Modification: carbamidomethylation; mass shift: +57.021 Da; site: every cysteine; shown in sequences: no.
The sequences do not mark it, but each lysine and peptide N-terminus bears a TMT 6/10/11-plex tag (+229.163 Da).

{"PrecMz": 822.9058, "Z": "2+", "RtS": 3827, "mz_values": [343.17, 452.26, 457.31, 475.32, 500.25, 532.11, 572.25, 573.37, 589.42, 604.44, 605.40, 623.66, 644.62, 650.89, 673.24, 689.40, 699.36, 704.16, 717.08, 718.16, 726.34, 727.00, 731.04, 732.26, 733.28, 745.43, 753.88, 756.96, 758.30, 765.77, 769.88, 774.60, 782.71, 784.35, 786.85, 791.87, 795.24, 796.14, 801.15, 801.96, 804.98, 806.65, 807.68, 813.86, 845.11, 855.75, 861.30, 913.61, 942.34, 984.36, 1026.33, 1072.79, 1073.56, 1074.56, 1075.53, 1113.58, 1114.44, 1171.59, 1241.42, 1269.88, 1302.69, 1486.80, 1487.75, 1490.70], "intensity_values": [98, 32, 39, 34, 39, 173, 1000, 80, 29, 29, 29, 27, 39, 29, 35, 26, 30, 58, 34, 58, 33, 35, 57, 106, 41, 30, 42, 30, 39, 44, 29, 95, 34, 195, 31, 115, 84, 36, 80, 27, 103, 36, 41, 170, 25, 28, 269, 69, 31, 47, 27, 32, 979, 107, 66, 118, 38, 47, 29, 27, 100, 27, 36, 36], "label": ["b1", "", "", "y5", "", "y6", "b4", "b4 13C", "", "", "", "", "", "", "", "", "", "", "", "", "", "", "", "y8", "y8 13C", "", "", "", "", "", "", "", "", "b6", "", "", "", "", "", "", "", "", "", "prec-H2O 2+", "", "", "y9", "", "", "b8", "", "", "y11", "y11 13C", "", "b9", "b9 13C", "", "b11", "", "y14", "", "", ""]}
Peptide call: LGGDPDEAEGAAGTR (prob. 0.99)
Mods: only the fixed ones | Formula: C64[13C]4H110N19[15N]O27 | Calculated monoisotopic mass: 1643.7954 Da | Backbone bonds with an ion: 8 of 14 | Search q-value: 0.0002 | Protein's organism: Paratrimastix pyriformis

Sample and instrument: Taxon: Paratrimastix pyriformis. Experimental condition: material: cells; tmt channels: differential centrifugation subcellular fractions (LOPIT). The proteins underwent trypsin digestion. Which instrument and fragmentation? Orbitrap Fusion and CID. Fragments were measured at unit resolution, so match them within 0.5 m/z.